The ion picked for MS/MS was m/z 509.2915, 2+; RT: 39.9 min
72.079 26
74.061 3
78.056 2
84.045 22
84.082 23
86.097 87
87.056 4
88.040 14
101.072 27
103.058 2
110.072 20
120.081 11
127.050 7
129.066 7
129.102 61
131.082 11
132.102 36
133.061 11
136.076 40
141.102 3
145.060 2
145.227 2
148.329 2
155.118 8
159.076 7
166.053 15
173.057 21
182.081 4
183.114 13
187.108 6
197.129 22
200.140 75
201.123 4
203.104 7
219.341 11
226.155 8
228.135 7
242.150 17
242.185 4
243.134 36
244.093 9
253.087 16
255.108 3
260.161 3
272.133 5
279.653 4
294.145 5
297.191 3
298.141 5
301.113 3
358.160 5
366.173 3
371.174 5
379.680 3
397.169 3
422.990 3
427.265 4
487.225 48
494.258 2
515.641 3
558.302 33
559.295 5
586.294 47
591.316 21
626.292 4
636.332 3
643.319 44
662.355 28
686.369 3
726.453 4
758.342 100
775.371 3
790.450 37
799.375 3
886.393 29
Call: NIKAPKISM(ox) (0.80)
Precursor neutral mass: 1016.568 Da
Matched peaks:
  86.097 immonium L/I
  200.140 a2
  790.450 y7
  662.355 y6
  84.082 immonium K-NH3
  591.316 y5
  253.087 y2
  166.053 y1
  228.135 b2
  427.265 b4
  726.453 y7-CH4SO
  87.056 a1
  366.173 y3
  297.191 internal KAP
  494.258 y4

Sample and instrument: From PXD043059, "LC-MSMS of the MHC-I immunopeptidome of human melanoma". The analysed material came from Homo sapiens. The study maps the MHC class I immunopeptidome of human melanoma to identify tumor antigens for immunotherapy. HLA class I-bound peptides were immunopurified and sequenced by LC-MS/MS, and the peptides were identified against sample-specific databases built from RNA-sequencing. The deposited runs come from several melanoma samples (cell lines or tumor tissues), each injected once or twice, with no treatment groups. Experimental condition: extract: MHC class I immunoprecipitated peptides. Undigested sample; no protease applied. Instrument = orbitrap.